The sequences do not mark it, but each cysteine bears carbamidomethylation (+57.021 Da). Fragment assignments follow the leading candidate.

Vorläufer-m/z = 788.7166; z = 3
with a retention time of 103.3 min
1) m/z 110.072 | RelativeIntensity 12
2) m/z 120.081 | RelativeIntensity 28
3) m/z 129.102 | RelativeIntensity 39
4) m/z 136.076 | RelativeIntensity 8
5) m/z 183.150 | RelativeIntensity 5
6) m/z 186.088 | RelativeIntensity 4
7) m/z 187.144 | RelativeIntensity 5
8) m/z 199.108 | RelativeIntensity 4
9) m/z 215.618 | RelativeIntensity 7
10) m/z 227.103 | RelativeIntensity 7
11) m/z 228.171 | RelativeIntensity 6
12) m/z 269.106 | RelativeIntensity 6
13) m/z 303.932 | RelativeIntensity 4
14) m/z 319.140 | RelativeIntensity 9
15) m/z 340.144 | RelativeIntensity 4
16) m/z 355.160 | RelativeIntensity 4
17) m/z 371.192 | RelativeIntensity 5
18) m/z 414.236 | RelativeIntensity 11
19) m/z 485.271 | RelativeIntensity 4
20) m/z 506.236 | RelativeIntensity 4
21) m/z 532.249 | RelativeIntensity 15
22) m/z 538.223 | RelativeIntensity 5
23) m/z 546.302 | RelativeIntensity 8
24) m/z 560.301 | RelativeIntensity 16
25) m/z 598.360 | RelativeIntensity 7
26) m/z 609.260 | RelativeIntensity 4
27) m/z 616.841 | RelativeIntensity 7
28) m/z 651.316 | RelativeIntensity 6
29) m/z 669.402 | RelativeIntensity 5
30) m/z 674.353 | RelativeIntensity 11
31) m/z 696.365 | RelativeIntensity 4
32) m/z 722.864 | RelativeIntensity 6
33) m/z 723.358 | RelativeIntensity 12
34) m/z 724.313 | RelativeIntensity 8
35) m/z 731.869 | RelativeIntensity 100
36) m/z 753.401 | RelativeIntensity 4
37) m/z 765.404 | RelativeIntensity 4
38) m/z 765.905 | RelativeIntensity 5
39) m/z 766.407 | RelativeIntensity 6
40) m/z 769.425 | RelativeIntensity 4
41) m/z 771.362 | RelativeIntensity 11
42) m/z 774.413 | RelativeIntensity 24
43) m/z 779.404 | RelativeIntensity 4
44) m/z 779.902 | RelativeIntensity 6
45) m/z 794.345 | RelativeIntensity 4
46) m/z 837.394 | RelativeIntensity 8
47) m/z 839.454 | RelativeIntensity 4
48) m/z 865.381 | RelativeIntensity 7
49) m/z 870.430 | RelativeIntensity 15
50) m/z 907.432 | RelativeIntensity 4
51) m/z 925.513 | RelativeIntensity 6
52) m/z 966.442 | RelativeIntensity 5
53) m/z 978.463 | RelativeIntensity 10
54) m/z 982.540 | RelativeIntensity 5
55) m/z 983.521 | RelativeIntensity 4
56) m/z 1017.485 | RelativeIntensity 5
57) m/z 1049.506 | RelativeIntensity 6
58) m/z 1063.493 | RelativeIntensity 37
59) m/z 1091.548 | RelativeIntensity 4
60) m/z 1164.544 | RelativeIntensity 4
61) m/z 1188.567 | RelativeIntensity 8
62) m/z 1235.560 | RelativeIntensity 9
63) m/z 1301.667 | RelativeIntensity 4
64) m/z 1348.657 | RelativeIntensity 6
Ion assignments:
y4 506.236
y5^2+ +M 319.140
y6 +S 724.313
y7 +L 837.394
y8 +E 966.442
y9 +P 1063.493
y9^2+ 532.249
b2 +MH 269.106
b3 +A 340.144
b7 771.362
b8 +V 870.430
b9 +F 1017.485
b11 +GN 1188.567
b12 +L 1301.667
b12^2+ 651.316
y1-18 129.102
H immonium 110.072
F immonium 120.081
Best candidate: MHAINGFVFGNLPELSMCAQK 0.99
Formula: C104H162N28O29S3
Monoisotopic mass: 2363.1225 Da
Mass error: +2.3 ppm
Bond coverage: 12 of 20
From protein: Hephaestin (Heph, Q9Z0Z4)
Residues: 268-288

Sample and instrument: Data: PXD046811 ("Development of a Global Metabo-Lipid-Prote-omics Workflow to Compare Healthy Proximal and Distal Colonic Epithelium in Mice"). Source species: Mus musculus. The sample: genotype: wild type; health: healthy. Proteins were digested with trypsin. Instrument: Q Exactive HF-X; fragmentation: HCD.